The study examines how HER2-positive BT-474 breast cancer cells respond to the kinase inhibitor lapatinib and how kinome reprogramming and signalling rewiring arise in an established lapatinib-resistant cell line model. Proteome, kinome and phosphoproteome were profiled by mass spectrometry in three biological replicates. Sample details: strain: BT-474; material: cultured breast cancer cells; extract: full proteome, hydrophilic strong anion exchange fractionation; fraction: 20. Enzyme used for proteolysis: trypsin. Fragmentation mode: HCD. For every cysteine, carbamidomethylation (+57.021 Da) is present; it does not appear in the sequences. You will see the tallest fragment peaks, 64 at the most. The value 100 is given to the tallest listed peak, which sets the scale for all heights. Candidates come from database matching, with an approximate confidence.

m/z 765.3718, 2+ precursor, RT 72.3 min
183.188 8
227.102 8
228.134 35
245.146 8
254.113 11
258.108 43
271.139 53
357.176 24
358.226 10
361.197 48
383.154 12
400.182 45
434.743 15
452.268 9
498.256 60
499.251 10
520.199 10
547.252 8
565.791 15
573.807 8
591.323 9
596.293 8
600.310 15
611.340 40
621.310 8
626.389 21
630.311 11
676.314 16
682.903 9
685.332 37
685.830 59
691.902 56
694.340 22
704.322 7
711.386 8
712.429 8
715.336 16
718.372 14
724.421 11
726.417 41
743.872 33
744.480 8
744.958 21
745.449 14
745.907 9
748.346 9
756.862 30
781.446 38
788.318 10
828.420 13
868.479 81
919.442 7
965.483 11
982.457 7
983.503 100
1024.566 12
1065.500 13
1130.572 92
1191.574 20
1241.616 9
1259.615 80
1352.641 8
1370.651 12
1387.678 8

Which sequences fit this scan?
[+43.0058]-VQEFDSGLLHWR
How sure: 0.90
Could also be: none close

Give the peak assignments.
- 361.197: y2
- 498.256: y3
- 611.340: y4
- 724.421: y5
- 781.446: y6
- 868.479: y7
- 434.743: y7^2
- 983.503: y8
- 1130.572: y9
- 565.791: y9^2
- 1259.615: y10
- 630.311: y10^2
- 1387.678: y11
- 694.340: y11^2
- 271.139: b2
- 400.182: b3
- 547.252: b4
- 621.310: y10-18^2
- 1370.651: y11-17
- 685.332: y11-18^2
- 685.830: y11-17^2
- 254.113: b2-17
- 383.154: b3-17
- 788.318: b7-18
- 756.862: precursor-17^2
- 258.108: internal QE
- 520.199: internal QEFD

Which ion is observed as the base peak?
m/z 983.503, ion y8, the last 8 residues (DSGLLHWR), charge 1+.

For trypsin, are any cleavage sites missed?
Zero.

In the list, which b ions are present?
b2, b3 and b4.

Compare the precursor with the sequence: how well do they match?
By calculation the m/z is 765.3784, which means an error of -8.6 ppm.